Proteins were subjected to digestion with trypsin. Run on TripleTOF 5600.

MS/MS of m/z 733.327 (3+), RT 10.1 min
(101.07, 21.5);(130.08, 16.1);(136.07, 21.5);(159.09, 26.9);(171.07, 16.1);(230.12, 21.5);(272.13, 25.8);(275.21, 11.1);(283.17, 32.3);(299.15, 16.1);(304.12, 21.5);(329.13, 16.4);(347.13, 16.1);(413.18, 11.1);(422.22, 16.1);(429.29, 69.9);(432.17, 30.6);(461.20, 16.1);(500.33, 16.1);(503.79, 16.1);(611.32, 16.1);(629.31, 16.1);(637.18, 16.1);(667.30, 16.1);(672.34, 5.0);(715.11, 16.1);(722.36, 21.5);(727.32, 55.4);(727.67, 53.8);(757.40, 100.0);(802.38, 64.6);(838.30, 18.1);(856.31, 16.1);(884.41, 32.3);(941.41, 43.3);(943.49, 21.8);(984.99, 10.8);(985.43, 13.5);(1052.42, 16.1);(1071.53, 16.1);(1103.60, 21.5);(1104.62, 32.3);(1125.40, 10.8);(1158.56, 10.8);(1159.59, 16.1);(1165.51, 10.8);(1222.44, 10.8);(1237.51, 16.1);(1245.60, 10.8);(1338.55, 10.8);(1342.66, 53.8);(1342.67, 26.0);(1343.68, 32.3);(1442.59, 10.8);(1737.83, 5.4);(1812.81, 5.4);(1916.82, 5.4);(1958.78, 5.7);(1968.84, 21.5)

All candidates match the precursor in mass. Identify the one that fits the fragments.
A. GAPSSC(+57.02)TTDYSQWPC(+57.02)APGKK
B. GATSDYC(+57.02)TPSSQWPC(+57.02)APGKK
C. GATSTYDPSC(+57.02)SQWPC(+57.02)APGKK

GATSDYC(+57.02)TPSSQWPC(+57.02)APGKK, labeled B.

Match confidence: 99%
Identified fragments:
275.21,y2
429.29,y4
757.40,y7
943.49,y8
1071.53,y9
1158.56,y10
1245.60,y11
1342.66,y12
722.36,y13++
802.38,y14++
941.41,y16++
1968.84,y17
432.17,b5
856.31,b8
838.30,b8-H2O
101.07,a2
727.32,precursor-H2O+++
283.17,int PGK
329.13,int PC(+57.02)A
136.07,immonium Y
159.09,immonium W